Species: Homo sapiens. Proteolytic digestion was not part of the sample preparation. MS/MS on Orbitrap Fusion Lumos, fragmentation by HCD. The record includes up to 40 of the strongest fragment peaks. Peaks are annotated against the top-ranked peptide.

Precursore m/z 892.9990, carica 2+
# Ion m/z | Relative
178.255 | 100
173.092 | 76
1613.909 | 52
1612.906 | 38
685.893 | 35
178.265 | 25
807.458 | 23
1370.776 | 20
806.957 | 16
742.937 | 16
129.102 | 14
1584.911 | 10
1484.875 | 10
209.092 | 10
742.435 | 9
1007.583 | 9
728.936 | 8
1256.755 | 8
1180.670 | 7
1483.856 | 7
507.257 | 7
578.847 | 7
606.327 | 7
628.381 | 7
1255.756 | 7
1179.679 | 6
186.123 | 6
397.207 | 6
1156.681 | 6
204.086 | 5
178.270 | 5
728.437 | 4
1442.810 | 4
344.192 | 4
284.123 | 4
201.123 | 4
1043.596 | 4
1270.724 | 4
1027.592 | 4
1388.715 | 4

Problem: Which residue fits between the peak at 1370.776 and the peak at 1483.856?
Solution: The spacing comes out at 113.080. That corresponds to leucine or isoleucine (L/I), residue mass 113.084.

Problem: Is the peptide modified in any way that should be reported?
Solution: No, nothing to report.

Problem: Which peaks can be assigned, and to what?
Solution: {"173.092": "y2", "186.123": "internal GK", "284.123": "y3-H2O", "344.192": "b4", "397.207": "y4-H2O", "507.257": "b5", "578.847": "b11^2+", "606.327": "b6", "628.381": "b12^2+", "685.893": "b13^2+", "742.435": "b14^2+", "742.937": "b14^2+ 13C", "806.957": "b15^2+", "807.458": "b15^2+ 13C", "1043.596": "b10", "1156.681": "b11", "1179.679": "y11", "1255.756": "b12", "1256.755": "b12 13C", "1370.776": "b13", "1483.856": "b14", "1584.911": "a15", "1612.906": "b15", "1613.909": "b15 13C"}

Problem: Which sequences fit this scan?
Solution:
  TGGKYVPRAILVDLEPG - 99%